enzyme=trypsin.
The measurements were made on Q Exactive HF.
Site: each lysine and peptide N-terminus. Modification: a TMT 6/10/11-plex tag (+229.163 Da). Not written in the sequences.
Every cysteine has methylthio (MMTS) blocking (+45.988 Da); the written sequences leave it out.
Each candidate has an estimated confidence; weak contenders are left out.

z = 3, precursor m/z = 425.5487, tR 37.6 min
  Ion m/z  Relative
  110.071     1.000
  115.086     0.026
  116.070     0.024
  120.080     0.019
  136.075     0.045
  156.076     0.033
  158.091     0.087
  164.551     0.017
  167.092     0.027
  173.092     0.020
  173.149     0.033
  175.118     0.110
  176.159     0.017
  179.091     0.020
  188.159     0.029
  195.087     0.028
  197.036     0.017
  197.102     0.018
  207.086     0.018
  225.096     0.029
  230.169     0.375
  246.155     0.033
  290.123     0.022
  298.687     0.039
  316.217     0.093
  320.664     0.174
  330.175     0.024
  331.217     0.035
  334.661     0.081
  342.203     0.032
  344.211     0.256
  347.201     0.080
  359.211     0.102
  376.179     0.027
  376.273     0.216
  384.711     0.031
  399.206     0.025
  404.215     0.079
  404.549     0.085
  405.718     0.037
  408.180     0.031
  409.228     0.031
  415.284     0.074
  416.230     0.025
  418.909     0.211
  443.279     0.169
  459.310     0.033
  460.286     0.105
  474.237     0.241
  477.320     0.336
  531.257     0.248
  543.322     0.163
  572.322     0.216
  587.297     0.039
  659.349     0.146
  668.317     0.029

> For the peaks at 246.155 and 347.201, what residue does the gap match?
Here the gap is 101.046, a match for threonine (T) with its residue mass of 101.048.

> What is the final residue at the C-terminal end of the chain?
The residue is arginine (R).

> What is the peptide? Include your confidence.
EDGHM[+15.9949]ITAR
Confidence: very strong

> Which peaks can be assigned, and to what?
- immonium H, 110.071
- y_1-NH3, 158.091
- y_1, 175.118
- intact tag, 230.169
- y_2, 246.155
- y_3-NH3, 330.175
- a_1, 331.217
- b_4++, 334.661
- y_3, 347.201
- b_1, 359.211
- parent-CH4SO+++, 404.215
- parent-CH4SO+++ 13C, 404.549
- b_5++, 408.180
- y_4, 460.286
- b_2, 474.237
- b_3, 531.257
- y_5-CH4SO, 543.322
- b_4, 668.317

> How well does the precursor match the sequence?
With a calculated m/z of 425.5502, the error comes to -3.5 ppm.

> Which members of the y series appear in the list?
y1, y2, y3 and y4.

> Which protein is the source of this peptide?
Mitochondrial amidoxime reducing component 2 (Mtarc2, O88994, Rattus norvegicus), residues 98 to 106.